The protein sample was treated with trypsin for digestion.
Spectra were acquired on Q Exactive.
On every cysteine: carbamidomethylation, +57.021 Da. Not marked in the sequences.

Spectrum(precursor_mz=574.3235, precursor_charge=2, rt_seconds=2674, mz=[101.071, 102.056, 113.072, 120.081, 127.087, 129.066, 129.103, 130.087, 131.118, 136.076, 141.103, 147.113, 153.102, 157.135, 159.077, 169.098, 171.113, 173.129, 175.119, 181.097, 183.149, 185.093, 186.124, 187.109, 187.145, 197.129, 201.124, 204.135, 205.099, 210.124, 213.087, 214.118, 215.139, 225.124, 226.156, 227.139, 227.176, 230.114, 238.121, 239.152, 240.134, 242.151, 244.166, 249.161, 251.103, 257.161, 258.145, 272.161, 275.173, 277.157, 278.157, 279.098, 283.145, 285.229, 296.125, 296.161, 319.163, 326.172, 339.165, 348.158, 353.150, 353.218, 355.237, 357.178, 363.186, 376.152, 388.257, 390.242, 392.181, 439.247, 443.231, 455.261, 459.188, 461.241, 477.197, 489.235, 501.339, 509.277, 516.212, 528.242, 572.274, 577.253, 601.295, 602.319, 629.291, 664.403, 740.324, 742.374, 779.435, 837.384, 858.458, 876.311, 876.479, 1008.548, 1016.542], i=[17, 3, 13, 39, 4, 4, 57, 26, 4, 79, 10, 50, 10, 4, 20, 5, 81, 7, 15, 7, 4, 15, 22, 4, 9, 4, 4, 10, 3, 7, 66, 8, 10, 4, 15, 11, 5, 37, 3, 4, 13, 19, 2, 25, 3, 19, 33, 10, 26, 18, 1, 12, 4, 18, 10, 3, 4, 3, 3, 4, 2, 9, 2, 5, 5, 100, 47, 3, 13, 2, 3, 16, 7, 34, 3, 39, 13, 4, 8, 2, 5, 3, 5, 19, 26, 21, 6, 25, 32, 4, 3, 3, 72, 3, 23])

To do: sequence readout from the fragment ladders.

Precursor m/z 574.3235 at 2+ works out to 1146.632 Da neutral mass.

y-ion ladder, read starting at the C-terminus, from H2O plus a proton (19.018):
y1 147.113: +128.095 = K
y2 275.173: +128.060 = Q
y3 388.257: +113.084 = L/I
y4 501.339: +113.082 = L/I
y5 664.403: +163.064 = Y
y6 779.435: +115.032 = D
y7 876.479: +97.044 = P
Taking the last y ion from MH+ leaves 271.16 = an unread stretch

b ladder, starting at 1.007 for a proton, read from the N-terminus:
b2 171.113: +170.106 = a mass that would fit A + V, or G + L/I
b3 272.161: +101.048 = T

Partial sequence: [170.106]TPDYLLQK. Mass does not tell L from I, so L stands for either.

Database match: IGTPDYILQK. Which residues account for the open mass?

Gap 170.106 -> IG (170.106)
The peptide's calculated mass is 1146.628 Da.

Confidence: very high
Peak annotations: internal PDY = 376.152, b2+ = 171.113, imm Y = 136.076, y7+ = 876.479, y1-H2O+ = 129.103, y1+ = 147.113, y3+ = 388.257, internal PDYI = 489.235, y2-NH3+ = 258.145, y6+ = 779.435, b6-H2O+ = 629.291, y1-NH3+ = 130.087, y2+ = 275.173, b7-H2O+ = 742.374, y9-H2O+ = 1016.542, y5+ = 664.403, y2-H2O+ = 257.161, internal PDYIL = 602.319, imm Q = 101.071, y4+ = 501.339, internal DYI = 392.181, b3+ = 272.161, b2-H2O+ = 153.102, internal TPDY = 477.197, y7-H2O+ = 858.458, internal YIL = 390.242, a3+ = 244.166, internal ILQ = 355.237